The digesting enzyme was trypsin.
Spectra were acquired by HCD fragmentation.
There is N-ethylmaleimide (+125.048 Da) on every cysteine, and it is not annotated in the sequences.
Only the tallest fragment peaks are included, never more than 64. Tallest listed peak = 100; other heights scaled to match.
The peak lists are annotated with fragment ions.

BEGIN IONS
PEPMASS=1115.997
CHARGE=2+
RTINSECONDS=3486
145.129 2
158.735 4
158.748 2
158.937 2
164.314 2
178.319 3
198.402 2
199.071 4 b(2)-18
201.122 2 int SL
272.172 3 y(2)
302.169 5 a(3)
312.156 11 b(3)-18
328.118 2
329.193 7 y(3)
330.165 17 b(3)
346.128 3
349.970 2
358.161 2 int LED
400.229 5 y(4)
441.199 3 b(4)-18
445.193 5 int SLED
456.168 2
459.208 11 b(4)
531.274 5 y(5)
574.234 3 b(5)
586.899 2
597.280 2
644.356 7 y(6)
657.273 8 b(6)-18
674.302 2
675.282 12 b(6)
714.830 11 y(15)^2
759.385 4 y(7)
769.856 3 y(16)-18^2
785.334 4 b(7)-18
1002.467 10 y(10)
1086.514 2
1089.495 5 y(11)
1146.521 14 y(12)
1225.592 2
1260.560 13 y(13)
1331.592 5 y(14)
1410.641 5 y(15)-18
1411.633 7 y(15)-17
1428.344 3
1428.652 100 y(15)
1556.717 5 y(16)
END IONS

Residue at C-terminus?
The residue is arginine (R).

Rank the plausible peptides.
(ac)-SSLEDTQPANGSGGEDLMAGPR
Chance of being right: 99%

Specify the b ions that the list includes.
b3, b4, b5 and b6.